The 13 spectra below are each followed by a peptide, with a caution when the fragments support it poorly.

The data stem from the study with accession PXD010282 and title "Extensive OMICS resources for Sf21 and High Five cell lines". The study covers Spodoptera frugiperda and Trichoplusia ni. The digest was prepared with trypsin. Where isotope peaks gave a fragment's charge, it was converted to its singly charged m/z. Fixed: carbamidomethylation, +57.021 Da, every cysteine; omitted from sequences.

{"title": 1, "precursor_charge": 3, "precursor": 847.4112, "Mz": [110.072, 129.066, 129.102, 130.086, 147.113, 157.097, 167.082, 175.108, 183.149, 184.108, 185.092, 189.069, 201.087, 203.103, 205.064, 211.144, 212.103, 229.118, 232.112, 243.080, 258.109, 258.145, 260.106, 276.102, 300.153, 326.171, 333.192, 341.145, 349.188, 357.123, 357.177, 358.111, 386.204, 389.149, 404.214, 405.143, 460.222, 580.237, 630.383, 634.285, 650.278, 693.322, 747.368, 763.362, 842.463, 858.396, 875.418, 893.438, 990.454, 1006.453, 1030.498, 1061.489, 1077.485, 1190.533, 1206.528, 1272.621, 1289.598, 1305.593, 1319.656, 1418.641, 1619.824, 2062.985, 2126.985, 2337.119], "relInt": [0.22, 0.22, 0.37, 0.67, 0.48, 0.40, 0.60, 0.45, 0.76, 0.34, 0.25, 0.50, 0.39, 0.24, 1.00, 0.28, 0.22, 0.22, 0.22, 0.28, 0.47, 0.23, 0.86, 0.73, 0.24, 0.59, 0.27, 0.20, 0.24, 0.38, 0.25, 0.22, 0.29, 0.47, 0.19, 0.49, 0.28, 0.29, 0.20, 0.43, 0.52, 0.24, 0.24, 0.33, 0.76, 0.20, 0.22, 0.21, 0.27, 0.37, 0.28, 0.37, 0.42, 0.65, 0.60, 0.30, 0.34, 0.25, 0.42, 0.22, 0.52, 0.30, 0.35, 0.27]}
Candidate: TTPLDSM(+15.99)GTPHILEHTVLCGSEK via the M+1 peak
P(correct): 90%
Alternative assignments: -
Residues the ladder does not order: D5-T9, P10-I12, L13-E14, T16-V17, C19-E22
Labelled peaks: 110.07 = imm. H, 129.10 = y1-H2O, 130.09 = y1-NH3, 147.11 = y1, 175.11 = a2, 185.09 = b2-H2O, 203.10 = b2, 258.15 = y2-H2O, 300.15 = b3, 326.17 = internal-PLD, 580.24 = y5, 693.32 = y6, 875.42 = y8-H2O, 893.44 = y8, 1030.50 = y9, 1272.62 = y11, 1619.82 = y14, 2062.99 = y19-CH4SO, 2126.99 = y19, 2337.12 = y21

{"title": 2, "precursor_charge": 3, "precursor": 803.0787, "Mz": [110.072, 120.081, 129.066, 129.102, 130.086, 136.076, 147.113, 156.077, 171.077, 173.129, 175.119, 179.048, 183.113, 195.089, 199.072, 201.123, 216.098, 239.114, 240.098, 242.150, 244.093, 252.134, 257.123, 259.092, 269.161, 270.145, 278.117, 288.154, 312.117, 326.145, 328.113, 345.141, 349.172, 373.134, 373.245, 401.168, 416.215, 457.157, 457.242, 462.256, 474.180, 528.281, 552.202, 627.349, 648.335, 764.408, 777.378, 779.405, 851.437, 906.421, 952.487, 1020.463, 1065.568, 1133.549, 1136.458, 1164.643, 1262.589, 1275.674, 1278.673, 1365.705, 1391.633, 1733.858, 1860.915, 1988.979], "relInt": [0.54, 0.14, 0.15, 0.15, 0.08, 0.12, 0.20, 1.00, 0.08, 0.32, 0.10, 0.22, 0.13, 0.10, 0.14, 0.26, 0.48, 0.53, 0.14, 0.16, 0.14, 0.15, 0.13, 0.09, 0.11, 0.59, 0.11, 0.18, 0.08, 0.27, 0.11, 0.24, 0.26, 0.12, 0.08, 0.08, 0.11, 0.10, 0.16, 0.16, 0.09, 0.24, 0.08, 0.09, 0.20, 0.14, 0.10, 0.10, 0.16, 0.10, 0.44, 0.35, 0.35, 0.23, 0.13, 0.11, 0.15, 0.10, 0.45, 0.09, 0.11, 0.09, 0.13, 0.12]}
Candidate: ISSLQQQNSEQVITSHVASTLH
P(correct): 99%
Alternative assignments: -
Precursor mass error: +0.1 ppm
Termini: one end was not made by the enzyme
Residues the ladder does not order: I1-S2, L4-Q11, S19-T20
Labelled peaks: 110.07 = imm. H, 156.08 = y1, 173.13 = a2, 183.11 = b2-H2O, 201.12 = b2, 242.15 = internal-LQ, 257.12 = internal-QQ, 269.16 = y2, 270.15 = b3-H2O, 288.15 = b3, 326.15 = internal-TSH, 345.14 = internal-SEQ, 416.22 = internal-SSLQ, 457.24 = y4, 528.28 = y5, 627.35 = y6, 764.41 = y7, 851.44 = y8, 952.49 = y9, 1065.57 = y10, 1164.64 = y11, 1275.67 = y12-NH3, 1733.86 = y16-NH3, 1860.92 = y17-H2O, 1988.98 = y18-H2O

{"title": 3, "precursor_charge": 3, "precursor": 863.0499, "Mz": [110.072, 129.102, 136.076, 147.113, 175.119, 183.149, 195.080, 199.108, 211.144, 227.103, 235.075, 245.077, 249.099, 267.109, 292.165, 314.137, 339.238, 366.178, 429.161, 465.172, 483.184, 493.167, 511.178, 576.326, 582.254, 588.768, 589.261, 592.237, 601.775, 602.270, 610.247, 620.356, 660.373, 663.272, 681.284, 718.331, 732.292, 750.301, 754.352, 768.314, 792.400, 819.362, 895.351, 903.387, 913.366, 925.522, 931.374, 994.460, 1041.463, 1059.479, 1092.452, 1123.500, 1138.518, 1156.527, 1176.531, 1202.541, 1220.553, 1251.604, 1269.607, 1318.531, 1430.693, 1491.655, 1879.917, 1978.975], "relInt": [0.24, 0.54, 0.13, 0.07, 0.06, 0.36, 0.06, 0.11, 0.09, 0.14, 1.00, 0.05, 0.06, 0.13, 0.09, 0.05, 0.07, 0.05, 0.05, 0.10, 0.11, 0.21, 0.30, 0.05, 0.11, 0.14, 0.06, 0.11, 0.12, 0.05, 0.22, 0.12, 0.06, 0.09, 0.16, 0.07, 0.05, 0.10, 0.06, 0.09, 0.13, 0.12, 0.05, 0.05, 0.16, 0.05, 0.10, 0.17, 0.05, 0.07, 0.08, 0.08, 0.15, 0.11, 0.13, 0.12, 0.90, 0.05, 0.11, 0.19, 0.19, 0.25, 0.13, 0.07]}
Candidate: EDEHVASYKPIPESDGDFRTS(+79.97)K
P(correct): 55%
Alternative assignments: EDEHVASYKPIPESDGDFRT(+79.97)SK (25%)
The fragments leave the site open.
Labelled peaks (first sequence): 110.07 = imm. H, 129.10 = y1-H2O, 136.08 = imm. Y, 147.11 = y1, 183.15 = internal-PI-CO, 199.11 = internal-PE-CO, 211.14 = internal-PI, 227.10 = internal-PE, 245.08 = b2, 249.10 = internal-EH-H2O, 267.11 = internal-EH, 292.17 = internal-YK, 314.14 = internal-PES, 339.24 = internal-KPI, 366.18 = internal-EHV, 429.16 = internal-PESD, 483.18 = a4, 493.17 = b4-H2O, 511.18 = b4, 582.25 = a5, 592.24 = b5-H2O, 610.25 = b5, 620.36 = y5-H3PO4, 663.27 = b6-H2O, 681.28 = b6, 718.33 = y5, 750.30 = b7-H2O, 768.31 = b7, 792.40 = y7-H3PO4, 903.39 = a8, 913.37 = b8-H2O, 931.37 = b8, 994.46 = y9-H3PO4, 1041.46 = b9-H2O, 1059.48 = b9, 1123.50 = y10-H3PO4, 1138.52 = b10-H2O, 1156.53 = b10, 1220.55 = y11-H3PO4, 1251.60 = b11-H2O, 1269.61 = b11, 1318.53 = y11, 1430.69 = y13-H3PO4, 1879.92 = y17-H3PO4, 1978.98 = y18-H3PO4

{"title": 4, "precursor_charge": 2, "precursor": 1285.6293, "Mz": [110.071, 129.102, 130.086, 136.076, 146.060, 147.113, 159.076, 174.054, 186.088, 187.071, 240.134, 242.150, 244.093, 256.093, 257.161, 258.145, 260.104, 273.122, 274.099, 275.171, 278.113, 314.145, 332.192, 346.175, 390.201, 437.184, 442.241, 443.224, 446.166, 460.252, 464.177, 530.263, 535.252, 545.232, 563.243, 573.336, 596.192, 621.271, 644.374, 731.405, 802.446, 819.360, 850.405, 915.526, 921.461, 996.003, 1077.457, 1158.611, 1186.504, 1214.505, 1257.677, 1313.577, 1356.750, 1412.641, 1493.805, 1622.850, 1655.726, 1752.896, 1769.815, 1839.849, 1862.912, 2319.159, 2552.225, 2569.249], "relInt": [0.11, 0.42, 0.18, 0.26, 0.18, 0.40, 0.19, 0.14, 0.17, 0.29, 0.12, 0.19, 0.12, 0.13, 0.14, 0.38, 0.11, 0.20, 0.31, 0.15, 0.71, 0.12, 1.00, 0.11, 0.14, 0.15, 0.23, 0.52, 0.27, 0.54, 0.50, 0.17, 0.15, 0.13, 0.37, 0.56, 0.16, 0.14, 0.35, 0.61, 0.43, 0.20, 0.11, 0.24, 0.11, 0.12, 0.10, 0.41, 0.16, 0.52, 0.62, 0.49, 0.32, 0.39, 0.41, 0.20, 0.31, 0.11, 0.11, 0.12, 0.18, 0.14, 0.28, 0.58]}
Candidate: DASW(+3.99)VQQEEHVVNELASALQGQK
P(correct): 90%
Alternative assignments: -
Precursor mass error: +1.2 ppm
Residues the ladder does not order: D1-A2, S3-W4, N13-E14
Labelled peaks: 110.07 = imm. H, 129.10 = y1-H2O, 130.09 = y1-NH3, 147.11 = y1, 159.08 = a2, 186.09 = internal-QG, 187.07 = b2, 242.15 = internal-LQ, 244.09 = internal-NE, 256.09 = b3-H2O, 257.16 = y2-H2O, 258.15 = y2-NH3, 260.10 = internal-SW(+3.99)-H2O, 275.17 = y2, 278.11 = internal-SW(+3.99), 314.15 = internal-QGQ, 332.19 = y3, 442.24 = y4-H2O, 443.22 = y4-NH3, 446.17 = b4-H2O, 460.25 = y4, 464.18 = b4, 535.25 = a5, 545.23 = b5-H2O, 563.24 = b5, 573.34 = y5, 644.37 = y6, 731.41 = y7, 802.45 = y8, 819.36 = b7, 915.53 = y9, 996.00 = y18-NH3^2+, 1077.46 = b9, 1158.61 = y11, 1186.50 = a10, 1214.51 = b10, 1257.68 = y12, 1313.58 = b11, 1356.75 = y13, 1412.64 = b12, 1493.81 = y14, 1622.85 = y15, 1655.73 = b14, 1839.85 = b16, 1862.91 = y17-NH3

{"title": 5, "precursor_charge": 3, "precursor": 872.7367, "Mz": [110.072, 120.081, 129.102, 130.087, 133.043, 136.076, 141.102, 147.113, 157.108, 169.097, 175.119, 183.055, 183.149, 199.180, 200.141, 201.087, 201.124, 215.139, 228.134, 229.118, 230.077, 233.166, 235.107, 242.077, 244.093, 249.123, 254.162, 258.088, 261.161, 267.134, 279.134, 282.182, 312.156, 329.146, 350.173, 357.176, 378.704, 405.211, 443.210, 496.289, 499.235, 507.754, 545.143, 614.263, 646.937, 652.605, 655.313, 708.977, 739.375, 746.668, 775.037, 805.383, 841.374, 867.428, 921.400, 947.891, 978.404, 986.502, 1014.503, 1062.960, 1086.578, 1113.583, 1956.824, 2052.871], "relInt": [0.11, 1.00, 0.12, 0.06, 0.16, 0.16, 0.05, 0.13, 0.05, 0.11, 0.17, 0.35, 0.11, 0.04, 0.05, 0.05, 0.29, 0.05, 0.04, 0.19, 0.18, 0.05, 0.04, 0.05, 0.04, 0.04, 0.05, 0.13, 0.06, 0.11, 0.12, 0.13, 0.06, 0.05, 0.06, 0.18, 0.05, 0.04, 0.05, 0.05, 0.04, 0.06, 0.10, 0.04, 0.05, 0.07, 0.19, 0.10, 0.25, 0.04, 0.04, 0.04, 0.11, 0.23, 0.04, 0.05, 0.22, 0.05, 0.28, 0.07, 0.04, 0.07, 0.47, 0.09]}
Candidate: RPLEQDQFVCELTDADPALLFT and a calcium ion in place of two protons (+37.947 Da), position not fixed by the fragments
P(correct): 40%
Alternative assignments: -
Labelled peaks: 120.08 = imm. F, 133.04 = imm. C(cam), 175.12 = b3-H2O^2+, 249.12 = y2-H2O, 254.16 = b2, 267.13 = y2, 282.18 = internal-PAL, 496.29 = b4, 507.75 = b8^2+, 739.38 = b6, 867.43 = b7, 978.40 = b16^2+, 986.50 = a8, 1014.50 = b8, 2052.87 = b17

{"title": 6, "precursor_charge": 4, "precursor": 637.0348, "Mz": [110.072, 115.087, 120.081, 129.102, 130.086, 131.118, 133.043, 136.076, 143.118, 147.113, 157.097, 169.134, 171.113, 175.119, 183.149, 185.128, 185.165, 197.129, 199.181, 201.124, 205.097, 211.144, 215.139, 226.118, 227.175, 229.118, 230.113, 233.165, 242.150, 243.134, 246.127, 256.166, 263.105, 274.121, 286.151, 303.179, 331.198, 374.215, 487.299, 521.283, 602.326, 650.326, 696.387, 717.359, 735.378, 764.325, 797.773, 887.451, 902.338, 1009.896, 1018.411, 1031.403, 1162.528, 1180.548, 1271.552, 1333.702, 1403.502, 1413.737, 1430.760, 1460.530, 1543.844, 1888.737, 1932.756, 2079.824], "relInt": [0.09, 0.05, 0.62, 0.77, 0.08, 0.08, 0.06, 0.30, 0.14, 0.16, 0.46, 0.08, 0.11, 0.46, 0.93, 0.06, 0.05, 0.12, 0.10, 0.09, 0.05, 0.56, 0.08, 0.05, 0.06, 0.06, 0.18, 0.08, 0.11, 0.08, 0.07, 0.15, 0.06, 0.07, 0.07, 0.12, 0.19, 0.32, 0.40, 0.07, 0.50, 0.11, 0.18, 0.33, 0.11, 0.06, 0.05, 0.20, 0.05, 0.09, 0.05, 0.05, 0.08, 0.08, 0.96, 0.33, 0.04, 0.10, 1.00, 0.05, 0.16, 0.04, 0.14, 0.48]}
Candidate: GVVPLFGSEDECTTQGLDDLAQR plus a calcium ion in place of two protons (+37.947 Da), site not determined
P(correct): 90%
Alternative assignments: -
Labelled peaks: 120.08 = imm. F, 129.10 = a2, 133.04 = imm. C(cam), 157.10 = b2, 175.12 = y1, 256.17 = b3, 286.15 = y2-NH3, 303.18 = y2, 374.22 = y3, 487.30 = y4, 602.33 = y5, 717.36 = y6, 887.45 = y8, 1031.40 = y18-H2O^2+, 1932.76 = y17, 2079.82 = y18

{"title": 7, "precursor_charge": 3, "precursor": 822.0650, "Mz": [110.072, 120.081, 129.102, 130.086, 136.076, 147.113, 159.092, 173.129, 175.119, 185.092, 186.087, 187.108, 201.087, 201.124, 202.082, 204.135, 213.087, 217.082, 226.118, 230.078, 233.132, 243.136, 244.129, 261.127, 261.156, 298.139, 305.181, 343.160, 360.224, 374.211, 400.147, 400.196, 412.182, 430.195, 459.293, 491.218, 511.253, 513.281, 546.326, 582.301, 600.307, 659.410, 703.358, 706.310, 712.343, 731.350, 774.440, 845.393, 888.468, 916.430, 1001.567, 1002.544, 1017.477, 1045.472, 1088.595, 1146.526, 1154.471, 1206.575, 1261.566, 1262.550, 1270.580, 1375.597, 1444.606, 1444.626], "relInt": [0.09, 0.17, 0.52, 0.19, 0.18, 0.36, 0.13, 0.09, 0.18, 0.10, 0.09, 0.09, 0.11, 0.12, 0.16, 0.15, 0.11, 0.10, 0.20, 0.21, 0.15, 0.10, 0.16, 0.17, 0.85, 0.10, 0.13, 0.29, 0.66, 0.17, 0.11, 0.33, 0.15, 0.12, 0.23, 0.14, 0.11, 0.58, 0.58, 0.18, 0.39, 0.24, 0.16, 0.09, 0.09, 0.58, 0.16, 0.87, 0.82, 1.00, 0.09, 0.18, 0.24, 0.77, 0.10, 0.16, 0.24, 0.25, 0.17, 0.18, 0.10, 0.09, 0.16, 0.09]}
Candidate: RNEISMNAETDNSINDISVVNK via the M+1 peak
P(correct): 99%
Alternative assignments: -
Residues the ladder does not order: R1-E3, D11-N12, I14-N15
Labelled peaks: 129.10 = y1-H2O, 130.09 = y1-NH3, 147.11 = y1, 173.13 = internal-IS-CO, 186.09 = internal-NA, 187.11 = internal-SV, 201.09 = internal-AE, 201.12 = internal-IS, 202.08 = internal-NS, 217.08 = internal-TD, 230.08 = internal-DN, 243.14 = internal-EI, 244.13 = y2-NH3, 261.16 = y2, 343.16 = internal-IND, 360.22 = y3, 400.20 = b3, 430.20 = internal-DNSI, 459.29 = y4, 513.28 = b4, 546.33 = y5, 582.30 = b5-H2O, 600.31 = b5, 659.41 = y6, 703.36 = a6, 731.35 = b6, 774.44 = y7, 845.39 = b7, 916.43 = b8, 1001.57 = y9, 1017.48 = a9, 1045.47 = b9, 1088.60 = y10, 1146.53 = b10, 1375.60 = b12, 1444.61 = b13-H2O

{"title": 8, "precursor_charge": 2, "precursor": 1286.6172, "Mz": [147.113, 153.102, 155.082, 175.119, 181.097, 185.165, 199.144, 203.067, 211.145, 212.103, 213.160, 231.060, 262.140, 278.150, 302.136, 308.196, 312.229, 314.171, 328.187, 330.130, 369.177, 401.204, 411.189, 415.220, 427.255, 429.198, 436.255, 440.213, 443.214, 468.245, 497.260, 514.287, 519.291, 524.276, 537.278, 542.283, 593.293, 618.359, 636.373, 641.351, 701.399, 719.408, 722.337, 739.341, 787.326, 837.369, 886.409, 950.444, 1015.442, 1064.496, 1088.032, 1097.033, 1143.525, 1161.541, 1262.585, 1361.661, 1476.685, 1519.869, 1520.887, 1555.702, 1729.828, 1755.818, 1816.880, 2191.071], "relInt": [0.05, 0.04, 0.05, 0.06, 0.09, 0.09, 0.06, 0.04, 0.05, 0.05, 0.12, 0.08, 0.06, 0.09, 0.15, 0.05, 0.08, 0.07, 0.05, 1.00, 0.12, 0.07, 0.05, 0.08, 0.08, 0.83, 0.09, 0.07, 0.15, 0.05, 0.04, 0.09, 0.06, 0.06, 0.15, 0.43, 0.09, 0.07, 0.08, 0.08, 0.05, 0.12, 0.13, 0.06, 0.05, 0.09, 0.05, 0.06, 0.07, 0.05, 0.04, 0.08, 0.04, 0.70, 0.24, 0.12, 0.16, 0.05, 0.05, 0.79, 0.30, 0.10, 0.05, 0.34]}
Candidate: DDVVLVDSPGVDVTPNLDEW(+31.99)IDK
P(correct): 90%
Alternative assignments: -
Precursor mass error: -1.2 ppm
Residues the ladder does not order: D7-S8, P9-V11, W20-I21
Labelled peaks: 147.11 = y1, 155.08 = internal-PG, 185.17 = internal-VL-CO, 199.14 = internal-VV, 203.07 = a2, 212.10 = internal-PN, 213.16 = internal-VL, 231.06 = b2, 262.14 = y2, 302.14 = a3, 312.23 = internal-VVL, 314.17 = internal-DVV, 328.19 = internal-LVD, 330.13 = b3, 369.18 = internal-PGVD, 401.20 = a4, 411.19 = b4-H2O, 415.22 = internal-LVDS, 427.26 = internal-DVVL, 429.20 = b4, 440.21 = internal-PNLD, 468.25 = internal-PGVDV, 514.29 = a5, 524.28 = b5-H2O, 542.28 = b5, 593.29 = y4, 641.35 = b6, 722.34 = y5, 787.33 = internal-PNLDEW(+31.99), 837.37 = y6, 950.44 = y7, 1064.50 = y8, 1143.53 = y9-H2O, 1161.54 = y9, 1262.59 = y10, 1361.66 = y11, 1476.69 = y12, 1729.83 = y15

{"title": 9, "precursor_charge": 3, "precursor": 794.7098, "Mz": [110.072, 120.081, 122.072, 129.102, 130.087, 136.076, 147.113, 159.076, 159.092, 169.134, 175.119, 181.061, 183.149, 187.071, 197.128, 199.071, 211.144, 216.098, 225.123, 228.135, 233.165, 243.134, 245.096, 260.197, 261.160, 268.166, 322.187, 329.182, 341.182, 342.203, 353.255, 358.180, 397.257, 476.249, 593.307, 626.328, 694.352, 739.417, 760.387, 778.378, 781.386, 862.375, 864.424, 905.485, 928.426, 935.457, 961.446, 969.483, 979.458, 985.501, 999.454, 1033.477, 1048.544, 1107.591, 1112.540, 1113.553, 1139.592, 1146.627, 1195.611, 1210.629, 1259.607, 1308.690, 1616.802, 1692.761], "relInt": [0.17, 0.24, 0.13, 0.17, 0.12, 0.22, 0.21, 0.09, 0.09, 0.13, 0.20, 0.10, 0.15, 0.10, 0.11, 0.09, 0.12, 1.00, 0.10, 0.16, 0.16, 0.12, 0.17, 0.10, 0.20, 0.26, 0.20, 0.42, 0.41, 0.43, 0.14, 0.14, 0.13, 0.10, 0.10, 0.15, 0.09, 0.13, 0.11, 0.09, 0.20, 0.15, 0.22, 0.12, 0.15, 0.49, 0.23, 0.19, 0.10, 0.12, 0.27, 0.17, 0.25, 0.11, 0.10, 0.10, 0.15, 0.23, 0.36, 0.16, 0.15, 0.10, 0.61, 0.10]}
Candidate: VPM(+15.99)ITGYNSAEGLMM(+31.99)LNDHLK
P(correct): 25%
Alternative assignments: VPM(+15.99)ITGYNSAEGLM(+31.99)MLNDHLK (15%)
The fragments leave the site open.
Labelled peaks (first sequence): 110.07 = imm. H, 129.10 = y1-H2O, 130.09 = y1-NH3, 136.08 = imm. Y, 147.11 = y1, 169.13 = a2, 197.13 = b2, 260.20 = y2, 397.26 = y3, 626.33 = y5, 739.42 = y6, 778.38 = b7, 961.45 = b9-H2O, 979.46 = b9, 1033.48 = y8

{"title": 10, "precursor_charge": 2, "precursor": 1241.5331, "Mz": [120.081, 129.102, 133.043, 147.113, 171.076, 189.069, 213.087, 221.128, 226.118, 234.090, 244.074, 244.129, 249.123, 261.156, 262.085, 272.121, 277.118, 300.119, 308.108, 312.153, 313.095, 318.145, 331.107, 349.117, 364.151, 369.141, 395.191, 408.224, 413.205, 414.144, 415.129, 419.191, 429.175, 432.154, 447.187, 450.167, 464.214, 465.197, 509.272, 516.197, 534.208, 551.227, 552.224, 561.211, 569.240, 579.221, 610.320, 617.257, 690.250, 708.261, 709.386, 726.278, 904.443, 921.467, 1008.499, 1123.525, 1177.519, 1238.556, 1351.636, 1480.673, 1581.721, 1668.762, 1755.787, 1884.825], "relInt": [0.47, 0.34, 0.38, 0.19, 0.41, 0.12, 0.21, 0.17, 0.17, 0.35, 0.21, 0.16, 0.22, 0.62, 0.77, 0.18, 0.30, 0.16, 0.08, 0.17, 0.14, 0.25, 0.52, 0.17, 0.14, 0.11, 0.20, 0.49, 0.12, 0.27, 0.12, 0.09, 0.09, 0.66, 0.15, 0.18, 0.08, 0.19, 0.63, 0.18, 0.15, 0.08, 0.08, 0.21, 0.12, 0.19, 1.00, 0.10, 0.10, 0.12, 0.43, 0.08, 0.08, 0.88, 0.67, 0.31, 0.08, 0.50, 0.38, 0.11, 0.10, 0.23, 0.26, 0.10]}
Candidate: CTSTFESSTELDDSPDVTTFNK via the M+1 peak
P(correct): 99%
Alternative assignments: -
Residues the ladder does not order: C1-T2, P15-D16
Labelled peaks: 120.08 = imm. F, 129.10 = y1-H2O, 133.04 = a1, 147.11 = y1, 213.09 = internal-PD, 221.13 = internal-TF-CO, 234.09 = a2, 244.07 = b2-H2O, 244.13 = y2-NH3, 249.12 = internal-TF, 261.16 = y2, 262.09 = b2, 277.12 = internal-FE, 300.12 = internal-DSP, 312.15 = internal-PDV, 331.11 = b3-H2O, 349.12 = b3, 364.15 = internal-FES, 408.22 = y3, 413.21 = internal-PDVT, 432.15 = b4-H2O, 450.17 = b4, 464.21 = internal-TTFN, 465.20 = internal-STFE, 509.27 = y4, 579.22 = b5-H2O, 610.32 = y5, 708.26 = b6-H2O, 709.39 = y6, 726.28 = b6, 904.44 = y8-NH3, 921.47 = y8, 1008.50 = y9, 1123.53 = y10, 1238.56 = y11, 1351.64 = y12, 1480.67 = y13, 1581.72 = y14, 1668.76 = y15, 1755.79 = y16, 1884.83 = y17

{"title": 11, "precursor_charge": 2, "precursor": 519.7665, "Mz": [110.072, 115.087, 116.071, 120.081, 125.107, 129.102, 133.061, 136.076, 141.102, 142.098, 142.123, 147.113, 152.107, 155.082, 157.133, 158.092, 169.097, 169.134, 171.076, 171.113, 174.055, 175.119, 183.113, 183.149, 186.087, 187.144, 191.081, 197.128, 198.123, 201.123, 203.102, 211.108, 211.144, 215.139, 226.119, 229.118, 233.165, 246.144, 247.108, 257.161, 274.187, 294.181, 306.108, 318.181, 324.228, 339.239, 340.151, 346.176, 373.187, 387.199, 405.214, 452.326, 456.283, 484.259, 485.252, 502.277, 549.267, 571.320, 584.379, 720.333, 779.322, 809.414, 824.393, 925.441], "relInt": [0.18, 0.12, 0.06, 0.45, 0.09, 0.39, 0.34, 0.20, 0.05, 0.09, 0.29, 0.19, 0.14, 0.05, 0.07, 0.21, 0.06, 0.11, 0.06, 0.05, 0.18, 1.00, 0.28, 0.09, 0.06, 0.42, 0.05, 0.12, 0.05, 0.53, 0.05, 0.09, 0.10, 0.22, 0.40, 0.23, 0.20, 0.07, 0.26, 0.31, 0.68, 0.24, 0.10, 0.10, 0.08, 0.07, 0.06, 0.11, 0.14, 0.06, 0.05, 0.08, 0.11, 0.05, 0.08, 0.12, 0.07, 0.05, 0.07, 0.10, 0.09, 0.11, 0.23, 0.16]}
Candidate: LTSW(+31.99)PQFK
P(correct): 85%
Alternative assignments: -
Precursor mass error: +0.2 ppm
Residues the ladder does not order: S3-Q6
Labelled peaks: 120.08 = imm. F, 129.10 = y1-H2O, 147.11 = y1, 187.14 = a2, 197.13 = b2-H2O, 215.14 = b2, 294.18 = y2, 373.19 = internal-PQF, 405.21 = y3-NH3, 720.33 = y5-NH3, 824.39 = y6, 925.44 = y7

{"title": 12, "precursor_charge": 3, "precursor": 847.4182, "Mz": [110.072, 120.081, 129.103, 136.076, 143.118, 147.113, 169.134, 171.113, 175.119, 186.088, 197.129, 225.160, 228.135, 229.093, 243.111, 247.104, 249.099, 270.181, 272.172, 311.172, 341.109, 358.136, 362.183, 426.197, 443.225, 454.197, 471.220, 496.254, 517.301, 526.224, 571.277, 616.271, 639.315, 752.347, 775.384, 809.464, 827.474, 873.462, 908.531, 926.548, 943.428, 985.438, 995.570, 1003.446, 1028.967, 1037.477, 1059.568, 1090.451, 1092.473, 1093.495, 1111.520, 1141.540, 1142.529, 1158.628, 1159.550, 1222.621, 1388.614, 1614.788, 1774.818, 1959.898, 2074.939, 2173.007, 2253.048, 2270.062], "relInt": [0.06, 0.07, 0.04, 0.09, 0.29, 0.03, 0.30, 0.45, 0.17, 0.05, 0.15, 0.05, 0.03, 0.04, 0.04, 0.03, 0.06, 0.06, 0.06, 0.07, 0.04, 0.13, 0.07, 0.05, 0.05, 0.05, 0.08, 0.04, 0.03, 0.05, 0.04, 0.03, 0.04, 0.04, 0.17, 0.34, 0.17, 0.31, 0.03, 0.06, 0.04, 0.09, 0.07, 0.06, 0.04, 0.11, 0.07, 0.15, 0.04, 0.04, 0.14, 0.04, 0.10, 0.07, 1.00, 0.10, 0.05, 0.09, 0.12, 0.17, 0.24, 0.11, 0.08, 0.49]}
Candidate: AVVPVNGQCLINDPTADEEWRR via the M+1 peak
P(correct): 99%
Alternative assignments: -
Residues the ladder does not order: A1-V2, G7-Q8, N12-D13, P14-D17, W20-R21
Labelled peaks: 143.12 = a2, 169.13 = internal-VP-CO, 171.11 = b2, 175.12 = y1, 186.09 = internal-GQ, 197.13 = internal-VP, 228.14 = internal-IN, 270.18 = b3, 311.17 = internal-PVN, 496.25 = internal-PVNGQ, 517.30 = y3, 571.28 = y9-H2O^2+, 775.38 = y5, 1028.97 = y17-NH3^2+, 1037.48 = y17^2+, 1141.54 = y9-H2O, 1142.53 = y9-NH3, 1159.55 = y9, 1388.61 = y11, 1614.79 = y13, 1774.82 = y14, 1959.90 = y16, 2173.01 = y18, 2253.05 = y19-NH3, 2270.06 = y19

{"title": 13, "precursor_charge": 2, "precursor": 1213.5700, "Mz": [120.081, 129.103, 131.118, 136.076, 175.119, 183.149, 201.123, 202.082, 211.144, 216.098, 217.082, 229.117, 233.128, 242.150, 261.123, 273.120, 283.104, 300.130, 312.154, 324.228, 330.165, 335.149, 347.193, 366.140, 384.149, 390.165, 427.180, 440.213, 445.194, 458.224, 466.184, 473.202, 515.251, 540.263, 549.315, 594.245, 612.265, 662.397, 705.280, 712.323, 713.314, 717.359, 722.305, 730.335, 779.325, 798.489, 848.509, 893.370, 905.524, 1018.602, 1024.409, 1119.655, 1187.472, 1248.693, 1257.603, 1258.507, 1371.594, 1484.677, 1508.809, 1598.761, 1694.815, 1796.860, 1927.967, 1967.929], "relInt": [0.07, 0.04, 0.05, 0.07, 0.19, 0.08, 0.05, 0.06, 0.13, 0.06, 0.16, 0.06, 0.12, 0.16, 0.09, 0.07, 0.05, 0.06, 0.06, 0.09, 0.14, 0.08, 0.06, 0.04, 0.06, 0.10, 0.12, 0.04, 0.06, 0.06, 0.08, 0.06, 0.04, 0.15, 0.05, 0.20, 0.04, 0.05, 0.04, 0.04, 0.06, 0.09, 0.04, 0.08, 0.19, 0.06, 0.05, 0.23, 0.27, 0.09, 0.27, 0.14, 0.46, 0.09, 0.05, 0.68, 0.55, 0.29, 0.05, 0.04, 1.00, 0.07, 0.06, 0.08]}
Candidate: TDLQGN(+0.98)TPLLLAYMNGQGAMCR via the M+1 peak
P(correct): 80%
Alternative assignments: TDLQGNTPLLLAYMNGQGAMCR via the M+2 peak (10%)
A deamidated peptide is hard to tell from a heavier isotope of the unmodified one.
Labelled peaks (first sequence): 136.08 = imm. Y, 175.12 = y1, 183.15 = internal-PL-CO, 201.12 = internal-DL-CO, 211.14 = internal-PL, 217.08 = b2, 229.12 = internal-DL, 242.15 = internal-LQ, 300.13 = internal-NGQ, 312.15 = b3-H2O, 324.23 = internal-PLL, 330.17 = b3, 335.15 = y2, 440.21 = b4-H2O, 458.22 = b4, 466.18 = y3, 515.25 = b5, 594.25 = y5, 612.27 = b6-H2O, 705.28 = y6-NH3, 713.31 = b7-H2O, 722.31 = y6, 779.33 = y7, 893.37 = y8, 1024.41 = y9, 1187.47 = y10, 1258.51 = y11, 1371.59 = y12, 1484.68 = y13, 1694.82 = y15